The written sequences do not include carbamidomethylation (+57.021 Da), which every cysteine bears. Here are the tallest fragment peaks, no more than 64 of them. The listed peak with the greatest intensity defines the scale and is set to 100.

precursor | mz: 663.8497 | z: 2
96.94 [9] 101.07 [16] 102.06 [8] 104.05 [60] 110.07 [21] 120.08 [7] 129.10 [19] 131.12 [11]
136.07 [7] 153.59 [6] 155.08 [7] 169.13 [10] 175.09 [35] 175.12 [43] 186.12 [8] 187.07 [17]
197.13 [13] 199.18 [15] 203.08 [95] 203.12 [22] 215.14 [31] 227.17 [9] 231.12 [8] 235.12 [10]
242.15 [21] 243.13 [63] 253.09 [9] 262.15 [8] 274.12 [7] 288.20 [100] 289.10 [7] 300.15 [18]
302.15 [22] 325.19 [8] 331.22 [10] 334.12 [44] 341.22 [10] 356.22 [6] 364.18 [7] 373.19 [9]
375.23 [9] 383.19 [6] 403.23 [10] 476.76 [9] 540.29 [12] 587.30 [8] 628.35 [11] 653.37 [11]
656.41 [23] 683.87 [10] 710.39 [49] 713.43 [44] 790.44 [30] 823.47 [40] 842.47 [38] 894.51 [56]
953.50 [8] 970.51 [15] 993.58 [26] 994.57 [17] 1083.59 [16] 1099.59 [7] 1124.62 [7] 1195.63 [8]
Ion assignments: 104.05 imm M; 110.07 imm H; 175.09 a2+; 175.12 y1+; 203.08 b2+; 203.12 internal MV-CO; 231.12 internal MV; 242.15 internal ALG; 253.09 internal HD; 288.20 y2+; 302.15 internal AMV; 334.12 b3+; 341.22 internal VALG; 373.19 internal AMVA; 403.23 y3+; 540.29 y4+; 653.37 y5+; 710.39 y6+; 823.47 y7+; 894.51 y8+; 993.58 y9+; 1124.62 y10+
ID: MAMVALGIHDIR
Confidence: almost certain, 99%
Calculated monoisotopic mass: 1325.6948 Da
Precursor error: -7.5 ppm
From protein: Phenylalanine--tRNA ligase alpha subunit (pheS, A0A0K2G826)
Species: Nitrospira moscoviensis
Precursor neutral mass: 1325.685 Da
Order not fixed by the main ion series: M1-A2
Probable co-eluting peptide: IELQEGPALISR, 2+, precursor 663.37. Ions: 243.13 b2+; 262.15 y2+; 356.22 b3+; 375.23 y3+; 656.41 y6+; 713.43 y7+; 842.47 y8+

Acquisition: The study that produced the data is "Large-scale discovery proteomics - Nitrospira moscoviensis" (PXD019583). The sample is from Nitrospira moscoviensis. Sample details: run type: fraction series; strain: M-1; genome: NZ_CP011801.1; material: cells; medium: NOB mineral salts medium with nitrite; setting: membrane bioreactor, steady state; extract: soluble protein fraction, high pH reversed-phase fractionated; fraction: high pH fraction 8. Cleavage enzyme: trypsin. The spectra were recorded on Q Exactive.